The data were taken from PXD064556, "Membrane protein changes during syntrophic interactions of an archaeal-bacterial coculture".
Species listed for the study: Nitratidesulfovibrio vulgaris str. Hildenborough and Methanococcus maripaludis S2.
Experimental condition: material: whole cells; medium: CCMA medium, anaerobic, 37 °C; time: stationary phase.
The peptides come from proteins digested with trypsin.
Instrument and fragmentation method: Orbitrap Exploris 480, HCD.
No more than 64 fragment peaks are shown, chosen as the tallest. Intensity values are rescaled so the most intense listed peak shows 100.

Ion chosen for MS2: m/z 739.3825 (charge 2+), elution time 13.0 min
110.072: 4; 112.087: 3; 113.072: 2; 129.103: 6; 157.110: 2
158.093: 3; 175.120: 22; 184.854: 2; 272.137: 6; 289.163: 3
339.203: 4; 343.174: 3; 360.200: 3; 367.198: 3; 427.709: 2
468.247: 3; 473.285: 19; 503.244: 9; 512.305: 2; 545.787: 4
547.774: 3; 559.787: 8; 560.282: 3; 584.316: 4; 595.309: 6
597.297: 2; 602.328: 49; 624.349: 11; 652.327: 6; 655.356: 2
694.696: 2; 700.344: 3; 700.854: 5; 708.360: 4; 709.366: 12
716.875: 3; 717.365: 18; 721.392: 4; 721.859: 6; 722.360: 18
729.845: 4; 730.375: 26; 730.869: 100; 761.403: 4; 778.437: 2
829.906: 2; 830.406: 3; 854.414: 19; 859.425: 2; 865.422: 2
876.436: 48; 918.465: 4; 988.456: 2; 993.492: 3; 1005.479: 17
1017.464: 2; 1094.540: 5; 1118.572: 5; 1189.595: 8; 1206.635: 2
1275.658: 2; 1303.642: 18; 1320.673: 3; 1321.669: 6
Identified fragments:
y1 +R 175.120
y2 +N 289.163
y3 +A 360.200
y4 +L 473.285
y5 +E 602.328
y7 +HD 854.414
y7^2 427.709
y11^2 655.356
b4 367.198
b5 +T 468.247
b6 +R 624.349
b7 +H 761.403
b8 +D 876.436
b9 +E 1005.479
b9^2 503.244
b10 +L 1118.572
b10^2 559.787
b11 +A 1189.595
b11^2 595.309
b12 +N 1303.642
b12^2 652.327
y1-18 157.110
y1-17 158.093
y2-17 272.137
y3-17 343.174
y5-18 584.316
y8-17 993.492
y9-17 1094.540
y9-17^2 547.774
b9-17 988.456
a4 339.203
a12 1275.658
prec-18^2 730.375
prec-17^2 730.869
imm(H) 110.072
imm(R-17) 112.087
Sequence: (pyro)-QGVVTRHDELANR, 0.99
PTMs: cyclisation to pyroglutamate on the N-terminus; Monoisotopic mass: 1476.7433 Da; Bond coverage: 10 of 12; Organism: Nitratidesulfovibrio vulgaris; Observed mass: 1476.750 Da; Stretches of unproven order: Q1-G2